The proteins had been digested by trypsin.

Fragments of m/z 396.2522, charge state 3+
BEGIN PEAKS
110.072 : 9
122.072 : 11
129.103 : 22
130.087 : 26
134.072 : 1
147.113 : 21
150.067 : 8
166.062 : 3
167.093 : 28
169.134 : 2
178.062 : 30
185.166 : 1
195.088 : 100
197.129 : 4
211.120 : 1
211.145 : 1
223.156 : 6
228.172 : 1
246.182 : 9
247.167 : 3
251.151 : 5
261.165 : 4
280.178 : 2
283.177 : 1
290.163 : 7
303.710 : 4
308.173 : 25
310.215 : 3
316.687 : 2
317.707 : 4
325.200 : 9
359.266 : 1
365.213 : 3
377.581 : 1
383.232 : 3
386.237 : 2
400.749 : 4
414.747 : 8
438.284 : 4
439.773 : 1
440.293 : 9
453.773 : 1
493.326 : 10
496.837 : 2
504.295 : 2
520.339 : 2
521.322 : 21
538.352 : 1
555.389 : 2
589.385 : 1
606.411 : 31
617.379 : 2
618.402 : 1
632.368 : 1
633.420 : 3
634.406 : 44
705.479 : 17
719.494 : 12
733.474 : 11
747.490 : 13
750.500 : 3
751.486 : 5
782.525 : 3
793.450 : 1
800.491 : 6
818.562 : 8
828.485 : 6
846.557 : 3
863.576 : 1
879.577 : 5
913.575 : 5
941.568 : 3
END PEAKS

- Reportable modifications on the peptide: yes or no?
  None.

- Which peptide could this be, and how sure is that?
  GHLPARPVIVK (0.99)

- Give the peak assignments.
  imm H: 110.072
y1-18: 129.103
y1-17: 130.087
y1: 147.113
a2: 167.093
internal-PV-28: 169.134
b2: 195.088
internal-PV: 197.129
internal-LP: 211.145
internal-HL-28: 223.156
y2-18: 228.172
y2: 246.182
internal-HL: 251.151
a3: 280.178
b3-18: 290.163
b3: 308.173
internal-PVI: 310.215
b6^2: 316.687
internal-PAR: 325.200
y3: 359.266
b7^2: 365.213
b8^2: 414.747
internal-LPAR: 438.284
y8^2: 440.293
y9^2: 496.837
internal-PARPV: 521.322
y5: 555.389
b6: 632.368
internal-PARPVI: 634.406
y7: 782.525
a8: 800.491
b8: 828.485
y8: 879.577
a9: 913.575
b9: 941.568

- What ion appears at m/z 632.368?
  mz=632.368; ion=b6; description=the first 6 residues (GHLPAR), charge 1+

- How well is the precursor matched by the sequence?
  Calculated m/z: 396.2521; error: +0.1 ppm.

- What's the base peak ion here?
  The peak at m/z 195.088 is b2: the first 2 residues (GH), charge 1+.

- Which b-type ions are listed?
  b2, b3, b6, b7, b8 and b9.